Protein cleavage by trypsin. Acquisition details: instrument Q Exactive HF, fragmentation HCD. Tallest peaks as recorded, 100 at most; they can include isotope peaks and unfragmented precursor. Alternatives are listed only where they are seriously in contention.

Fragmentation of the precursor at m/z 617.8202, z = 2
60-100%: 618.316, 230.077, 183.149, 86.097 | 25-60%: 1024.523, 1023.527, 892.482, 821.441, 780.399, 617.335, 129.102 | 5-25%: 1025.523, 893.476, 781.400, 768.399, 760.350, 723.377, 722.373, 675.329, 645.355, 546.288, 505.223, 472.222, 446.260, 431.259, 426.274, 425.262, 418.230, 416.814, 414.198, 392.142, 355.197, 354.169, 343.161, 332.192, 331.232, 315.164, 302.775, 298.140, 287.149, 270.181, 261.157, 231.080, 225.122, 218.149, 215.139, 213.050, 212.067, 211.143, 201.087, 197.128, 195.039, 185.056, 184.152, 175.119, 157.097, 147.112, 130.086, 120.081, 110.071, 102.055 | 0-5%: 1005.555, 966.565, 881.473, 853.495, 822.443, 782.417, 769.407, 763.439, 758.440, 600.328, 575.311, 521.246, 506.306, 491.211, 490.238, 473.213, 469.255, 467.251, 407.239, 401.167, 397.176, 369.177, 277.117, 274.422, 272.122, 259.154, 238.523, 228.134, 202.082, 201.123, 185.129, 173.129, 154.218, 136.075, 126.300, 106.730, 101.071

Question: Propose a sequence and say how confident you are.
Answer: {"DNIAVFEDLAK": "99%"}

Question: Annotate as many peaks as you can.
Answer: y1 = 147.11 | y2 = 218.15 | y3 = 331.23 | y4 = 446.26 | y5 = 575.31 | y6 = 722.37 | y7 = 821.44 | y8 = 892.48 | y9 = 1005.56 | b2 = 230.08 | b3 = 343.16 | b4 = 414.20 | y1-H2O = 129.10 | y1-NH3 = 130.09 | y2-NH3 = 201.12 | b2-H2O = 212.07 | b2-NH3 = 213.05 | b4-NH3 = 397.18 | a2 = 202.08 | a3 = 315.16 | int(FED) = 392.14 | int(VFED) = 491.21 | L/I immonium = 86.10 | E immonium = 102.06 | F immonium = 120.08 | b2 13C = 231.08 | y6 13C = 723.38 | y7 13C = 822.44

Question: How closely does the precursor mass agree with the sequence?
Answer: Theoretical m/z = 617.8193, thus error = +1.4 ppm.